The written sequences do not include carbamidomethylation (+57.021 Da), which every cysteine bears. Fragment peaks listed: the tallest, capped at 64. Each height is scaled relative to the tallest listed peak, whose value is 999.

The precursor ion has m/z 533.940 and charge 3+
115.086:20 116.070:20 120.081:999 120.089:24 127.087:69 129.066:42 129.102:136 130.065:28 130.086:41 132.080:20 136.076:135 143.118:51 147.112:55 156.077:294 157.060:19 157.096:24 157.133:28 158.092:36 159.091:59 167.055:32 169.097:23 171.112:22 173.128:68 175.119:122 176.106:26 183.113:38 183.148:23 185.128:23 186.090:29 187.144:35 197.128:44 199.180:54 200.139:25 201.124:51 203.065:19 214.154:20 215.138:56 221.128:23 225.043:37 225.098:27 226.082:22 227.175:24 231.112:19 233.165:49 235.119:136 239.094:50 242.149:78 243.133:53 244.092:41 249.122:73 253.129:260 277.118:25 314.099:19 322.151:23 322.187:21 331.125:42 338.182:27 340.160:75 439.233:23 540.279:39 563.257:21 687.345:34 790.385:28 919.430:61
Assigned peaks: 156.08 = y1 +H, 253.13 = y2 +P, 340.16 = y3 +S, 439.23 = y4 +V, 540.28 = y5 +T, 687.35 = y6 +F, 129.07 = b2 +AG, 242.15 = b3 +I, 235.12 = y2-H2O, 322.15 = y3-H2O, 214.15 = a3, 143.12 = GI-CO internal, 171.11 = GI internal, 173.13 = TV-CO internal, 183.11 = TV-H2O internal, 199.18 = IL-CO internal, 201.12 = TV internal, 203.07 = SD internal, 215.14 = LE-CO internal, 221.13 = FT-CO internal, 227.18 = IL internal, 231.11 = FT-H2O internal, 243.13 = LE internal, 244.09 = DQ internal, 249.12 = FT internal, 331.13 = SDQ internal, 120.08 = F immonium
Call: AGILESDQVFTVSPH [very high, 99%]
Modified residues: none; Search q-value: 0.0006; Cleavage: one end was not made by the enzyme

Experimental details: Enzyme used for proteolysis: trypsin. Fragmentation was carried out by HCD.